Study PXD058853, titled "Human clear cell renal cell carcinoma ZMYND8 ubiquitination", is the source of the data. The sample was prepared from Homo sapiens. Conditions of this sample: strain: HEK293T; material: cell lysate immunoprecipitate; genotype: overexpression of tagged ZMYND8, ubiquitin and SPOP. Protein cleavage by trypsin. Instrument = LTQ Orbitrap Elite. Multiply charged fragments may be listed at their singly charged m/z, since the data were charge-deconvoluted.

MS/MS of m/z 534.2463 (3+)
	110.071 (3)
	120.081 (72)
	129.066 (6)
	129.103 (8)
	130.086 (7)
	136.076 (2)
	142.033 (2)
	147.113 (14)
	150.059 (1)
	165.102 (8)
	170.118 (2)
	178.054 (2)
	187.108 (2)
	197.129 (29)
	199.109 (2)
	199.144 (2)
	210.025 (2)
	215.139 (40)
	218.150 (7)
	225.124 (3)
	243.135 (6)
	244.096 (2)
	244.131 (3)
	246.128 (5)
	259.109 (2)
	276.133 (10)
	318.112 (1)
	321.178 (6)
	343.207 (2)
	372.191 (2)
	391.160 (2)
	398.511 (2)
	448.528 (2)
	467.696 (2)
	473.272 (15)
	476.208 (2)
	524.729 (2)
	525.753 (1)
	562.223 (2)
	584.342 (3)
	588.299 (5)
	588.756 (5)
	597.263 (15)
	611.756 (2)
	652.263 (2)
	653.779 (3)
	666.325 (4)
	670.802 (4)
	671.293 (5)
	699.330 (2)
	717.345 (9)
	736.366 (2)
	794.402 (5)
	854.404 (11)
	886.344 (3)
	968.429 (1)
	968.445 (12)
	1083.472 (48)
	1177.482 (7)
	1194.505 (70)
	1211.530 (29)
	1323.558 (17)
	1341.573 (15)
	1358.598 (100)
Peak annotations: y1+ 147.11, y2+ 218.15, y5+ 473.27, y6+ 588.30, y7+ 717.35, y8+ 854.40, y9+ 968.45, y10+ 1083.47, y11+ 1211.53, y12+ 1358.60, b2+ 243.14, y1-H2O+ 129.10, y1-NH3+ 130.09, y7-H2O+ 699.33, y9-NH3++ 476.21, y11-NH3+ 1194.51, y11-H2O++ 597.26, y12-NH3+ 1341.57, y12-H2O++ 670.80, y12-NH3++ 671.29, b2-H2O+ 225.12, b3-H2O+ 372.19, a2+ 215.14, PT internal 199.11, FQ internal 276.13, FQD internal 391.16, H immonium 110.07, F immonium 120.08
Assignment: EIFQDNHEDGPTAK
Probability: 0.99
Modified residues: none; Elemental formula: C68H101N19O26; Explained intensity: 78%; Bonds covered: 10 of 13; From protein: X-ray repair cross-complementing protein 5 (XRCC5, P13010); Location: 552-565; Protein's organism: Homo sapiens; Measured neutral mass: 1599.717 Da; Specificity: one end was not made by the enzyme